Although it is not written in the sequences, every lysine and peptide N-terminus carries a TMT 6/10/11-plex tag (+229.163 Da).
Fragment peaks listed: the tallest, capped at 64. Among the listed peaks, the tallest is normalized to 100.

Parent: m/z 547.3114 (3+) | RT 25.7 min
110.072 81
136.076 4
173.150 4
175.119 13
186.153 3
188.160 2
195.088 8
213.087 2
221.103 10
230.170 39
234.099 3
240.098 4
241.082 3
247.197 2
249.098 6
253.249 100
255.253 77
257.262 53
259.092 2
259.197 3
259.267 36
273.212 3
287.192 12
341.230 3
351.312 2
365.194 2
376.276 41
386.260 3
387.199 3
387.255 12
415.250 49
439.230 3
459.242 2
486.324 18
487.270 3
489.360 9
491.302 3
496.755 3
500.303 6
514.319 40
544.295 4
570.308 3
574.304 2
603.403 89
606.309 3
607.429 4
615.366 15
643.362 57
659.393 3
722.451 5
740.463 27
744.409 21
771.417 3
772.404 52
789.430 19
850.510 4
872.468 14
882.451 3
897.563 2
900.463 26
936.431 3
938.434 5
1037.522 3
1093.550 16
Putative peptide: GQVEEQHGGIK [99%]
Molecular formula: C65[13C]8H120N18[15N]2O22
Calculated mass: 1638.9095 Da
Precursor mass error: +1.7 ppm
Intensity explained: 59%
Measured neutral mass: 1638.912 Da
Residues the ladder does not order: none
Peaks accounted for:
- y4, 603.403
- immonium H, 110.072
- b4, 643.362
- b5, 772.404
- b2, 415.250
- y1, 376.276
- b3, 514.319
- intact tag, 230.170
- y5, 740.463
- b6, 900.463
- a5, 744.409
- a3, 486.324
- a4, 615.366
- a6, 872.468
- b1, 287.192
- a2, 387.255
- y2, 489.360
- int HG, 195.088
- b7, 1037.522
- int EE-H2O, 241.082
- b6-H2O, 882.451
- a1, 259.197
- int EE, 259.092
- int HGGI, 365.194

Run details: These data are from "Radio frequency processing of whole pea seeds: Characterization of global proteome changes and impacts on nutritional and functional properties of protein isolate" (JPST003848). The sample derives from Lathyrus oleraceus subsp. oleraceus. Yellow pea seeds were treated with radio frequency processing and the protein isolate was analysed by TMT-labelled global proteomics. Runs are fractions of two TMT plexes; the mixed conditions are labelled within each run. Experimental condition: material: seed protein isolate. Enzymatic digestion was performed using trypsin. These spectra were measured on Q Exactive.